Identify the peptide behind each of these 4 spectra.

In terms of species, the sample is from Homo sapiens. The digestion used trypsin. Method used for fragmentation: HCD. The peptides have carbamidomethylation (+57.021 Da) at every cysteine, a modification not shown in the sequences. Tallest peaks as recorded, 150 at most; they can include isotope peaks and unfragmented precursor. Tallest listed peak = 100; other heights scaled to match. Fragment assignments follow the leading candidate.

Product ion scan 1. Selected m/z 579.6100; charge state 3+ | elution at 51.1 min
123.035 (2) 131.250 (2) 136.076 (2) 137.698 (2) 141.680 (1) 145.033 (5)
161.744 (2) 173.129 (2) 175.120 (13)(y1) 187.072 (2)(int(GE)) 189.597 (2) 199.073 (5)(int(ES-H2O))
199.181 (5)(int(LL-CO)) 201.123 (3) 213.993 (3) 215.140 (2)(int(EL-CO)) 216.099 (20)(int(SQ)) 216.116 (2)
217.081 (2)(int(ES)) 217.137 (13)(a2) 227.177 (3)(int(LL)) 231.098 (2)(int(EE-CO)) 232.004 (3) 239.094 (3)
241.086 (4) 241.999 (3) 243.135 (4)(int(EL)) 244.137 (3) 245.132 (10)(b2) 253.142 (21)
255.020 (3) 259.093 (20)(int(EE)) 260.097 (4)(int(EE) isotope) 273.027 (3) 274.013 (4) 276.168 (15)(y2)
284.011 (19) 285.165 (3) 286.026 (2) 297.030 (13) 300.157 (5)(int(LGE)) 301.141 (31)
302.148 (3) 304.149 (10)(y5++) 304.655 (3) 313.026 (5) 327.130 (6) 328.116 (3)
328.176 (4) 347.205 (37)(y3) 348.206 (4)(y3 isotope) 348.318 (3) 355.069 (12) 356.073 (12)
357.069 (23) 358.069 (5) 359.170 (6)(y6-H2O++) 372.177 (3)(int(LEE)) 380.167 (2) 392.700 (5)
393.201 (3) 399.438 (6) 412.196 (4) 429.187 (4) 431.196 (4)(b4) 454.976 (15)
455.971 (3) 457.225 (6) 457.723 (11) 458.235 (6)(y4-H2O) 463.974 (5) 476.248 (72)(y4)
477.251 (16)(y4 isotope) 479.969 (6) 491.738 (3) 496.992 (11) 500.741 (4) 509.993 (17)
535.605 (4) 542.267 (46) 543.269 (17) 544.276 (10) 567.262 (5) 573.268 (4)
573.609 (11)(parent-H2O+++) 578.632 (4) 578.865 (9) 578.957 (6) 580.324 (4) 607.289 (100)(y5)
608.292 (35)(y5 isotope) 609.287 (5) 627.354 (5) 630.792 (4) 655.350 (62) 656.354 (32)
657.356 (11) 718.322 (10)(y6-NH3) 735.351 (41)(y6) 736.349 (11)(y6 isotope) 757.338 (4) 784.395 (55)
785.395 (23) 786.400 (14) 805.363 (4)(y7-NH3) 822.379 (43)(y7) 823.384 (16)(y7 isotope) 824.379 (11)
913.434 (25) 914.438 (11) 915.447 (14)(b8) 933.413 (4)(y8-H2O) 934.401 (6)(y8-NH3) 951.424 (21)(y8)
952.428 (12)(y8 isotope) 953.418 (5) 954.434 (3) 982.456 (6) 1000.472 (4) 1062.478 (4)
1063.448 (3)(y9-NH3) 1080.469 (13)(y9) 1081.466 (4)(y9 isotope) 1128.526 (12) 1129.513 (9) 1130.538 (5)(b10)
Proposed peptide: MLGELLEESQMEATR
P(correct): 0.90

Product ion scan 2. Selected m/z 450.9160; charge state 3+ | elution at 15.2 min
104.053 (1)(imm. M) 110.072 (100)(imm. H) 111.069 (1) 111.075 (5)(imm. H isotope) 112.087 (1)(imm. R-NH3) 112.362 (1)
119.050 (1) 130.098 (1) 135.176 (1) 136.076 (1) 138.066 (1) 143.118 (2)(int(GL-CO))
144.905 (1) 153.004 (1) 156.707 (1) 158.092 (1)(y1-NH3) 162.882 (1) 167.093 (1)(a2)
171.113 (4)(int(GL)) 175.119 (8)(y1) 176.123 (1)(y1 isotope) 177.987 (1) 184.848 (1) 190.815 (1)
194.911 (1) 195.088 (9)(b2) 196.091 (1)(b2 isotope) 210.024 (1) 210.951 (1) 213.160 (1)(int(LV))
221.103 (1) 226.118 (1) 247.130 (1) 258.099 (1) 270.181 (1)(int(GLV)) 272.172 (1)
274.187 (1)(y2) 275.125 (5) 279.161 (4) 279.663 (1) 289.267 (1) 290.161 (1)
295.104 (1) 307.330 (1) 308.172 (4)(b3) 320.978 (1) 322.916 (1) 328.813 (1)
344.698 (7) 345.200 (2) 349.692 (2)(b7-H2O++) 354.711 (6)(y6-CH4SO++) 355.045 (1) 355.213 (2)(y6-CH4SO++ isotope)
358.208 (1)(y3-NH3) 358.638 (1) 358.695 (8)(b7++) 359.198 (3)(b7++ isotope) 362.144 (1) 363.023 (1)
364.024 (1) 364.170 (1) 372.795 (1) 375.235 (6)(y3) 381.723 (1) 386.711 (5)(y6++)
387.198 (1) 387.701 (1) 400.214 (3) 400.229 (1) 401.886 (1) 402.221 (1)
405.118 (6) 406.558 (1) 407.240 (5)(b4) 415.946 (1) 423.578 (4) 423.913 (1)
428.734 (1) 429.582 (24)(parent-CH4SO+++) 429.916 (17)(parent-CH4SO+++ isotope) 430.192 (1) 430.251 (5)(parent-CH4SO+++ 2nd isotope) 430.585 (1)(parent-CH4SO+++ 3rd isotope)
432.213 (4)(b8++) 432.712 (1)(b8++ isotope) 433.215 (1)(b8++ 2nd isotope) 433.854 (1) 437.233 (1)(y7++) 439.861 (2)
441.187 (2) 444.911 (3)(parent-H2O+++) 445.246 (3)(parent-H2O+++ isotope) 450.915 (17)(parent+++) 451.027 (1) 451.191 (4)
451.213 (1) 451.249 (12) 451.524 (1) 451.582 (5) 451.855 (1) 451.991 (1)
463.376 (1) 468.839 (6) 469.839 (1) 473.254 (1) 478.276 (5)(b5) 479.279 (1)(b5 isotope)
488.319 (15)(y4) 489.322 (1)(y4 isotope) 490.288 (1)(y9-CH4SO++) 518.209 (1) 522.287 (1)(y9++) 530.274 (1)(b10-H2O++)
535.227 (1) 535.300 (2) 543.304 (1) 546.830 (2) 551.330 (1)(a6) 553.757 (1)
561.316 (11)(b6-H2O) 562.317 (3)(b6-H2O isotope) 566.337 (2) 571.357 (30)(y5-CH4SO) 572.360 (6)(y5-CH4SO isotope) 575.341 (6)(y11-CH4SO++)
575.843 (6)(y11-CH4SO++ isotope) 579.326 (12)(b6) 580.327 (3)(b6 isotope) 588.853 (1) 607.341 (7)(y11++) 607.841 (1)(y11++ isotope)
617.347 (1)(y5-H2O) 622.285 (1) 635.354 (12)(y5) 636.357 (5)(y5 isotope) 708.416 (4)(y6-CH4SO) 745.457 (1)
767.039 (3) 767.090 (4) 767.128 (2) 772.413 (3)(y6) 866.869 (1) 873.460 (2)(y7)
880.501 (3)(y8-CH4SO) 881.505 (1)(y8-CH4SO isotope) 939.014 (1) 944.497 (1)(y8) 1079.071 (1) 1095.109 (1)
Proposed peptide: HGLVATHM(ox)LTVR
P(correct): 0.99

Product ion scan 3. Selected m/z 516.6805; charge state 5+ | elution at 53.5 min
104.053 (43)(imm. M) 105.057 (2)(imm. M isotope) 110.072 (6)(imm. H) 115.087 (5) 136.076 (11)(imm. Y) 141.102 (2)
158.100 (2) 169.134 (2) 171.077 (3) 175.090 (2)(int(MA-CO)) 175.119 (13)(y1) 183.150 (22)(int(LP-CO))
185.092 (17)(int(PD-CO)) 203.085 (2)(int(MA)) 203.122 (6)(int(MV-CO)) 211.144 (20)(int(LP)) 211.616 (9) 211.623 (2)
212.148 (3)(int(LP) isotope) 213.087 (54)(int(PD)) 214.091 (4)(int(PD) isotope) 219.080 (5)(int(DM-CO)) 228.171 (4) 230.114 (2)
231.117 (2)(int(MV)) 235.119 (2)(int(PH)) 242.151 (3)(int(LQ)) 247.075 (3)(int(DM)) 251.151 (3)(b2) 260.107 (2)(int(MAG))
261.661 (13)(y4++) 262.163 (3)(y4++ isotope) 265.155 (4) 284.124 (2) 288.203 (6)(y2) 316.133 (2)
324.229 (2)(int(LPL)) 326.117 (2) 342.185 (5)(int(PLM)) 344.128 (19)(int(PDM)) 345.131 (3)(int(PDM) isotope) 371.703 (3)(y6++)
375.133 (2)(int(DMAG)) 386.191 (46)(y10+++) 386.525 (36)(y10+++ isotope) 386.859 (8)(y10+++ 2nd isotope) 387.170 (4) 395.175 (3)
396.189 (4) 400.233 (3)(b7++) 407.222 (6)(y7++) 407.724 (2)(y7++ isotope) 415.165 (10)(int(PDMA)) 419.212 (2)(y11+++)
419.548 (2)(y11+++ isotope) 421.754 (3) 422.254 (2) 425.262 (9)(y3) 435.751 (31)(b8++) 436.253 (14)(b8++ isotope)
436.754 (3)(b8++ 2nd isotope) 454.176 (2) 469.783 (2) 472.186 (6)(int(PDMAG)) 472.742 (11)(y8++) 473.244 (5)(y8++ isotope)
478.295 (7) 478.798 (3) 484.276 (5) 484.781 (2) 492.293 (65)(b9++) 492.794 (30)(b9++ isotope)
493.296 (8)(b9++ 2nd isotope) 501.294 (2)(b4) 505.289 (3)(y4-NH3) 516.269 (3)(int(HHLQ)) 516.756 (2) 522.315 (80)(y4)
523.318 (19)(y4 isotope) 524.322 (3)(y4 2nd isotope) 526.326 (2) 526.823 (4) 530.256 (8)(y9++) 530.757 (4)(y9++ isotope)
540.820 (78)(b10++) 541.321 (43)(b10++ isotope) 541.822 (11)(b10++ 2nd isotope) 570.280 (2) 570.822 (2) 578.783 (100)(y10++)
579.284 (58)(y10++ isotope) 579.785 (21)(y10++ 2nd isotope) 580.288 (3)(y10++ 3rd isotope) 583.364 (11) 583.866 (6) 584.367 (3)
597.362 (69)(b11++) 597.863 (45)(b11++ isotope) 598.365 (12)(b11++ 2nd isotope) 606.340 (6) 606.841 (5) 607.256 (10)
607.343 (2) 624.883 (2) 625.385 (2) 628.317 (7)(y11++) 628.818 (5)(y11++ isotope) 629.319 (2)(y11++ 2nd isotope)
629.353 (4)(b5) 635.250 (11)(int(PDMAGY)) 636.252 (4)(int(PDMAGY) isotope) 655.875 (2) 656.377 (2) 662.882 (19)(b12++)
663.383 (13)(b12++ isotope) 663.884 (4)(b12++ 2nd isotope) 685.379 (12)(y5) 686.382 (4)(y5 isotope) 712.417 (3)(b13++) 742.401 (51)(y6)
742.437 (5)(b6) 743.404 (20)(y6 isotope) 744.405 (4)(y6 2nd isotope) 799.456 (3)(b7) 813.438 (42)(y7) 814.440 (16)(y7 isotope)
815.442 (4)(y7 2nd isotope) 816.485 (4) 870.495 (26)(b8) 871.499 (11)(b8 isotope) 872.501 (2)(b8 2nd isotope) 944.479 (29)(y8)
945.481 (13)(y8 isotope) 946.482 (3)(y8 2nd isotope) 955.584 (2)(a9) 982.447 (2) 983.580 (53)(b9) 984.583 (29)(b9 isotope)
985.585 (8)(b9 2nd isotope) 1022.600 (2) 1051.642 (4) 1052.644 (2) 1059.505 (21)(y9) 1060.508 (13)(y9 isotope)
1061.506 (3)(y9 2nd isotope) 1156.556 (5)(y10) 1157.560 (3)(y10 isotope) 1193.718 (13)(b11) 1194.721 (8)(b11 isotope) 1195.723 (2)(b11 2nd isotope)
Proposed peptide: LHHLQLGALPLMVPDMAGYPHIR
P(correct): 0.99

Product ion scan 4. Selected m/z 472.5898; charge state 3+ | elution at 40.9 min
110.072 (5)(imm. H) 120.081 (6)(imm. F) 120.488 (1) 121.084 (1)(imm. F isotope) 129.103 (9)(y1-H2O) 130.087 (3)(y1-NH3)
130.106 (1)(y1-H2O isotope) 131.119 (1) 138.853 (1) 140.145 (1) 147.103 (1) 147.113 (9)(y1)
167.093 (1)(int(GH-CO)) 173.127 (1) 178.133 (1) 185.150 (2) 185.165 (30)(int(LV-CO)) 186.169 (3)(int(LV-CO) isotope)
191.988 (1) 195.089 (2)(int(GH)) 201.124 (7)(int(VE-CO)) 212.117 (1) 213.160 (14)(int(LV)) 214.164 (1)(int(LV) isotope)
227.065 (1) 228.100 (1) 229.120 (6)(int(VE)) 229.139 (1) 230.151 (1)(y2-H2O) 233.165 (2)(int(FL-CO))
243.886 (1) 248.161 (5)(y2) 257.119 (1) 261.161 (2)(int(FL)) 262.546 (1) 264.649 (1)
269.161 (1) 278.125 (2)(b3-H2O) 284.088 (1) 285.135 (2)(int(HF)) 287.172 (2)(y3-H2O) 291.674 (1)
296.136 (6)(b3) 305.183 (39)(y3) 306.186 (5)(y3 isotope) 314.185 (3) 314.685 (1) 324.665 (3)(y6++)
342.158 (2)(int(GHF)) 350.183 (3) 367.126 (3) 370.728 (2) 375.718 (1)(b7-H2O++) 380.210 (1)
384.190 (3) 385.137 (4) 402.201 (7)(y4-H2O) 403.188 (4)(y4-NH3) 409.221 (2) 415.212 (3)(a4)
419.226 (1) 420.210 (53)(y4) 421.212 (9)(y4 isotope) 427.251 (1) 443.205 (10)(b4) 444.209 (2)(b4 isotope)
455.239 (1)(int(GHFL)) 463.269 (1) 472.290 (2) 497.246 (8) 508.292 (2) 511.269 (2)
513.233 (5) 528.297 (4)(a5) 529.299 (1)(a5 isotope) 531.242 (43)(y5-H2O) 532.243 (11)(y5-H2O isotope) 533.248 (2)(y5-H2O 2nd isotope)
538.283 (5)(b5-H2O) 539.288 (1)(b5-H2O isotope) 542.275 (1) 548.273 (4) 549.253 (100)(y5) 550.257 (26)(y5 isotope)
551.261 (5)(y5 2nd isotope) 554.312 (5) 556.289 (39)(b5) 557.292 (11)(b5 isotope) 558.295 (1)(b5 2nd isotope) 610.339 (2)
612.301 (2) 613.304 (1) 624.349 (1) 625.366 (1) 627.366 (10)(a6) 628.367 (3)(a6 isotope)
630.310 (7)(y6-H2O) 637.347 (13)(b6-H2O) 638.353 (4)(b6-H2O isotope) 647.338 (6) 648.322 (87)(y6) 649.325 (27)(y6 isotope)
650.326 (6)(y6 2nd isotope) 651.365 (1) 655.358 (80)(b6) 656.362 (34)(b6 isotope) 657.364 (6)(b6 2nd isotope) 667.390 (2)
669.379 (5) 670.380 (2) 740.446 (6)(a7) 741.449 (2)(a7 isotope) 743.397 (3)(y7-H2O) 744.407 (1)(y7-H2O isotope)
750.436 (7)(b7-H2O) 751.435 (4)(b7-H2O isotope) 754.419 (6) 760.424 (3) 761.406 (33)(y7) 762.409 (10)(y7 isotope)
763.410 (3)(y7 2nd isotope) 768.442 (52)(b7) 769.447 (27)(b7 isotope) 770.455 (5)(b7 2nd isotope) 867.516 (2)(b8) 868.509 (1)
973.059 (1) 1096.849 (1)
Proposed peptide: TGHFLVLVEN(deam)GTK
P(correct): 0.99